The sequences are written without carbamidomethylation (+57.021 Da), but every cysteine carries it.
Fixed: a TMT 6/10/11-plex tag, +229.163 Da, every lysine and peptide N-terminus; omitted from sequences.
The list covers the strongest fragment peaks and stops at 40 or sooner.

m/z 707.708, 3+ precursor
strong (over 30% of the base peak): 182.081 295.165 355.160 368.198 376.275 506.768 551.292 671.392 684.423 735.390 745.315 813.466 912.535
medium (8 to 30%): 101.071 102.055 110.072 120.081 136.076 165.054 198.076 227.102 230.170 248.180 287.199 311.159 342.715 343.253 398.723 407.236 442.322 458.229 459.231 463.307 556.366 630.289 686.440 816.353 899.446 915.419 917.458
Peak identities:
y1 +Y: 182.08
y2 +I: 295.17
b1 +I: 343.25
b2 +V: 442.32
b3 +N: 556.37
b4 +Q: 684.42
b5 +E: 813.47
b6 +V: 912.54
int PEQ: 355.16
int PEQFQ: 630.29
int PEQFQD: 745.32
imm. Q: 101.07
imm. E: 102.06
imm. F: 120.08
imm. Y: 136.08
whole tag: 230.17
Best match: IVNQEVPEQFQDAVIY
How sure: almost certain
Modifications: only the fixed ones; Formula: C94[13C]4H150N21[15N]O30; Monoisotopic mass: 2120.0993 Da; Explained intensity: 47%; Bonds covered: 8 of 15; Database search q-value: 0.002; Protein: ATP-dependent Clp protease ATP-binding subunit ClpA (clpA, A0A6P1ZJ79); Protein's organism: Oceanidesulfovibrio marinus; Residues whose order the peaks leave open: P7-V14

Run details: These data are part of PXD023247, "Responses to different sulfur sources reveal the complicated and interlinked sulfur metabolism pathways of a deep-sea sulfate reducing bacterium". The biological source of the sample is Oceanidesulfovibrio marinus. The sample: run type: fraction series; strain: CS1; material: cells. Digest: trypsin. The instrument in this experiment was Q Exactive Plus; ions were fragmented by HCD.